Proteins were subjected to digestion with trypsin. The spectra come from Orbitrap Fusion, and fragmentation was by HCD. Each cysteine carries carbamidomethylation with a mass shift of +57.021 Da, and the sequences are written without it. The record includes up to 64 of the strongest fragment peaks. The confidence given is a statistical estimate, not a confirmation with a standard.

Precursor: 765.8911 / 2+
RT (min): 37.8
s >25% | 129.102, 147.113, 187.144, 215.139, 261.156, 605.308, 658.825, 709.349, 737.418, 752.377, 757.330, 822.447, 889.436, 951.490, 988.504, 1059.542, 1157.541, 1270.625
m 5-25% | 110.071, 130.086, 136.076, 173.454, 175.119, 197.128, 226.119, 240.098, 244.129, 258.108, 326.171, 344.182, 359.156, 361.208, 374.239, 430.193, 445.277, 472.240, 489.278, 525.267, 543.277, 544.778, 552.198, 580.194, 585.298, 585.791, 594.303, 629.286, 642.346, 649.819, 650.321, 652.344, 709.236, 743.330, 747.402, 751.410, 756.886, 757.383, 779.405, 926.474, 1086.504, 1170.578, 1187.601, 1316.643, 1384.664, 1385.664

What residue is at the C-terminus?
The residue is lysine (K).

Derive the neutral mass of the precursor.
By the relation M = (m/z − 1.00728) × 2, M is 1529.768 Da.

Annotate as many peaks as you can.
  110.071 immonium H
  129.102 y1-H2O
  130.086 y1-NH3
  147.113 y1
  187.144 a2
  197.128 b2-H2O
  215.139 b2
  240.098 int EQ-H2O
  244.129 y2-NH3
  258.108 int EQ
  261.156 y2
  326.171 b3-H2O
  344.182 b3
  359.156 int TEQ
  374.239 y3
  430.193 int TEQA
  445.277 y4
  472.240 b4
  525.267 b5-H2O
  543.277 b5
  585.791 y10-NH3(2+)
  594.303 y10(2+)
  605.308 y5
  642.346 b6
  649.819 y11-H2O(2+)
  650.321 y11-H2O(2+) 13C
  658.825 y11(2+)
  709.349 y12(2+)
  751.410 a7
  752.377 y6
  756.886 precursor-H2O(2+)
  757.383 precursor-NH3(2+)
  779.405 b7
  889.436 y7
  926.474 b8
  988.504 y8
  1059.542 y9
  1086.504 b9
  1157.541 b10
  1170.578 y10-NH3
  1187.601 y10
  1270.625 b11
  1316.643 y11
  1384.664 b12
  1385.664 b12 13C

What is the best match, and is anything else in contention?
LTEQAVHFCALNK
Match confidence: confident, 99%
Could also be: none in contention

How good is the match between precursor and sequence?
That is an error of +1.0 ppm, since the calculated m/z is 765.8903.

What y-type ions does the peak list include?
y1, y2, y3, y4, y5, y6, y7, y8, y9, y10, y11 and y12.